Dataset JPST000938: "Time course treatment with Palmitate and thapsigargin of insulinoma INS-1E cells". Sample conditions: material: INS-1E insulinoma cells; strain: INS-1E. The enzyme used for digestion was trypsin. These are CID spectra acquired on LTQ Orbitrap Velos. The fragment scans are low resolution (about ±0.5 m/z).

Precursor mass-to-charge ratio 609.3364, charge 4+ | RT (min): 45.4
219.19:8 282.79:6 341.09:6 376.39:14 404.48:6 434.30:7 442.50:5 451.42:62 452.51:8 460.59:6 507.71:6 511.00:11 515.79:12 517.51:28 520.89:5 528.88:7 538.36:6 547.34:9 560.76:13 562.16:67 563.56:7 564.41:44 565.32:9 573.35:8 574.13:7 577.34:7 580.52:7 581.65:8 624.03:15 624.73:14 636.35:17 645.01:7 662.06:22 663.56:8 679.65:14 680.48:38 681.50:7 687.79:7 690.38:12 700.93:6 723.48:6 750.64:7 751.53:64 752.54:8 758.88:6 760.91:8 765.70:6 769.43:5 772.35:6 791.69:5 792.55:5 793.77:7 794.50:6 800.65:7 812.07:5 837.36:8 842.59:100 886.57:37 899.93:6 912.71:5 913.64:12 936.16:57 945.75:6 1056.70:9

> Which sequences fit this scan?
  [iTRAQ8plex]-VLYAPGEEPDHC[Carbamidomethyl]VVIK[iTRAQ8plex] (prob. 99%)

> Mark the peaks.
282.79: y2^2; 376.39: a1; 404.48: b1; 434.30: y1-NH3; 451.42: y1; 452.51: y1 iso1; 511.00: y10^3; 517.51: b2; 547.34: y2-NH3; 562.16: y12^3; 564.41: y2; 565.32: y2 iso1; 573.35: b8-H2O^2; 636.35: y8^2; 663.56: y3; 679.65: b10-H2O^2; 680.48: b3; 681.50: b3 iso1; 700.93: y9^2; 723.48: a4; 751.53: b4; 752.54: b4 iso1; 765.70: y10^2; 842.59: y12^2; 886.57: b13^2; 936.16: b14^2

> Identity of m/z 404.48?
The peak at m/z 404.48 is the ion b1, which here means the first residue (V), charge 1+.